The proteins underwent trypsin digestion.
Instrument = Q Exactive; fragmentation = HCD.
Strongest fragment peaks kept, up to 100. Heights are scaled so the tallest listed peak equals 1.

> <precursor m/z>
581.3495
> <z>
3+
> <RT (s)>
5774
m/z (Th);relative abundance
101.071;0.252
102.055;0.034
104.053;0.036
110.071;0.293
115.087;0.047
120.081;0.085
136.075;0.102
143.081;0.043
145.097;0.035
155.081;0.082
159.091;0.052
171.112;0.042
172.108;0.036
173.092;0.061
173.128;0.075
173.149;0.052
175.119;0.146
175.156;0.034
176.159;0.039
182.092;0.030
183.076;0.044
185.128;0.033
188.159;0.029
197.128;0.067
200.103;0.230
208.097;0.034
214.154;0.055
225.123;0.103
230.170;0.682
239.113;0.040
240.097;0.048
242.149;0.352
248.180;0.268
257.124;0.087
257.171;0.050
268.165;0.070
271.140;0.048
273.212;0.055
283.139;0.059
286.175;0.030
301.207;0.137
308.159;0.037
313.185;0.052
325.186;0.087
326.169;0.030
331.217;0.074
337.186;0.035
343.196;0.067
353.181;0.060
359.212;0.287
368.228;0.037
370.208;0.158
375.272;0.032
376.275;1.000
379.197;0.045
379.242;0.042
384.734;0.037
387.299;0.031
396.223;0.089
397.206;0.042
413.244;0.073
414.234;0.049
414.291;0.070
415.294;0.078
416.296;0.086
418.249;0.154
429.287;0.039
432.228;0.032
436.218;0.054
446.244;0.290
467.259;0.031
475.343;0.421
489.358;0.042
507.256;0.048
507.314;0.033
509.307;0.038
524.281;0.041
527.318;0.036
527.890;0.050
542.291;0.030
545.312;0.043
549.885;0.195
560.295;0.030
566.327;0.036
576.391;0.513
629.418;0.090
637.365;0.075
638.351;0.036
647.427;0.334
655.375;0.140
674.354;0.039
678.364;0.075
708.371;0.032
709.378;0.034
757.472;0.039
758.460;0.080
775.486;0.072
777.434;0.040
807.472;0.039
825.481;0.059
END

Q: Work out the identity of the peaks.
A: {"y1": 376.28, "cleaved tag": 230.17, "y3": 576.39, "y2": 475.34, "b2": 242.15, "y4": 647.43, "Imm-Q": 101.07, "int GAA": 200.10, "b3": 370.21, "b6": 655.38, "b2-NH3": 225.12, "y4-H2O": 629.42, "int QLT-H2O": 325.19, "y5-NH3": 758.46, "b6-H2O": 637.37, "y5": 775.49, "int LTA-H2O": 268.17, "int QLT": 343.20, "b3-NH3": 353.18, "b8": 825.48, "a2": 214.15, "int ALGA": 313.19, "int QLTA": 414.23, "int AAQ": 271.14, "y5-H2O 2+": 379.24, "b8-H2O": 807.47, "y5-H2O": 757.47, "b6-NH3": 638.35, "b5-H2O": 566.33, "int LTA": 286.18}

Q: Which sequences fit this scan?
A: IQQLTALGAAQATVK[TMT6plex] (confidence 99%)